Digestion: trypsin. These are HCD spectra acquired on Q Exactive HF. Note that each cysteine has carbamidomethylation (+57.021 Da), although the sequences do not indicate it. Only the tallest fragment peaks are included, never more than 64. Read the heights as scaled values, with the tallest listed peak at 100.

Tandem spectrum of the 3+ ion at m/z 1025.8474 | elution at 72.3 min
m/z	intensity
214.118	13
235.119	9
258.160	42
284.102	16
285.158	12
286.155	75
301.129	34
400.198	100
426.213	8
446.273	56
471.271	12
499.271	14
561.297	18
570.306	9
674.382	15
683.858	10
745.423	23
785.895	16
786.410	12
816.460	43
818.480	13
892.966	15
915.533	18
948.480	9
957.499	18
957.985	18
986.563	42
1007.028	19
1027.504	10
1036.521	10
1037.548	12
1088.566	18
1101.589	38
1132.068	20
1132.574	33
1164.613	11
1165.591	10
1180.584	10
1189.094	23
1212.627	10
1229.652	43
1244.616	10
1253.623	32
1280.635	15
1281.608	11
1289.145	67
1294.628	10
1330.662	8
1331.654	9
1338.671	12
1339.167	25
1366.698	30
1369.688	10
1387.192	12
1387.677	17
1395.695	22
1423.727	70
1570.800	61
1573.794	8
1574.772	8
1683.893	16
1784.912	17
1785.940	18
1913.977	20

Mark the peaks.
* 446.273 = y4+
* 561.297 = y5+
* 674.382 = y6+
* 745.423 = y7+
* 816.460 = y8+
* 915.533 = y9+
* 986.563 = y10+
* 1101.589 = y11+
* 1229.652 = y12+
* 1366.698 = y13+
* 683.858 = y13++
* 1423.727 = y14+
* 1570.800 = y15+
* 785.895 = y15++
* 1683.893 = y16+
* 1784.912 = y17+
* 892.966 = y17++
* 1913.977 = y18+
* 957.499 = y18++
* 1007.028 = y19++
* 1088.566 = y20++
* 1132.068 = y21++
* 1189.094 = y22++
* 1253.623 = y23++
* 1289.145 = y24++
* 1338.671 = y25++
* 1395.695 = y26++
* 286.155 = b2+
* 400.198 = b3+
* 499.271 = b4+
* 570.306 = b5+
* 1212.627 = y12-NH3+
* 948.480 = y18-H2O++
* 1180.584 = y22-NH3++
* 1244.616 = y23-H2O++
* 1280.635 = y24-NH3++
* 1387.192 = y26-NH3++
* 258.160 = a2+
* 471.271 = a4+
* 214.118 = int(NV)
* 285.158 = int(NVA)
* 301.129 = int(WN)
* 1132.574 = y21++ M+1
* 1339.167 = y25++ M+1

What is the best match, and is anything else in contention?
VWNVAENSYVETLFGHQDAVAALDALSR 99%